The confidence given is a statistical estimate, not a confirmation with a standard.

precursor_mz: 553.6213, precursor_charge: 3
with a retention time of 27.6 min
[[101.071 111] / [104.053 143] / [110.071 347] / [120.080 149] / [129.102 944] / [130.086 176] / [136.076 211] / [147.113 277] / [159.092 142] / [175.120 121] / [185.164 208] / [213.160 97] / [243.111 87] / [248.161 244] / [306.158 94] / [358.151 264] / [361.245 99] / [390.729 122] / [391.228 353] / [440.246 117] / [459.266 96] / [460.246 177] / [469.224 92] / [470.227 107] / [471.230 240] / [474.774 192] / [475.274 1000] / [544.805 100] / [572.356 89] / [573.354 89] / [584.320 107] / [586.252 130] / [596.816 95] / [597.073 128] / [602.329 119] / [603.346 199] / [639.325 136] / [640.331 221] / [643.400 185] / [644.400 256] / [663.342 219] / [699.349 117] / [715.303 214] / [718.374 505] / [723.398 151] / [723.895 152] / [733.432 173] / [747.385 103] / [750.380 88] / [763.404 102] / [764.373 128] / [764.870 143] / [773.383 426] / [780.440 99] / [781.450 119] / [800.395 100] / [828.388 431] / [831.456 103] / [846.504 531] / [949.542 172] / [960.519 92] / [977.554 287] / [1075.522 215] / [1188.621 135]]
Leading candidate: IGYHLDELDNQITK - 0.99
Modifications: none; Monoisotopic mass: 1657.8312 Da; Bond coverage: 11 of 13; Organism: Cellulophaga lytica; Measured neutral mass: 1657.842 Da; Peptide ends: one end was not made by the enzyme; Residues the ladder does not order: G2-Y3, N10-Q11
Fragment matches: 147.113 (y1), 248.161 (y2), 361.245 (y3), 603.346 (y5), 718.374 (y6), 831.456 (y7), 1075.522 (y9), 1188.621 (y10), 663.342 (y11 2+), 773.383 (y13 2+), 471.230 (b4), 584.320 (b5), 699.349 (b6), 828.388 (b7), 129.102 (y1-H2O), 130.086 (y1-NH3), 764.373 (y13-H2O 2+), 764.870 (y13-NH3 2+), 800.395 (a7), 358.151 (internal GYH), 101.071 (imm Q), 110.071 (imm H), 136.076 (imm Y)

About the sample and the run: Species in the dataset: Cellulophaga lytica and Pseudosulfitobacter pseudonitzschiae. Conditions of this sample: material: cells from agar colonies; medium: RMAR agar (1.2% agar). Proteolysis was carried out with trypsin. Instrument: Orbitrap Exploris 480, HCD.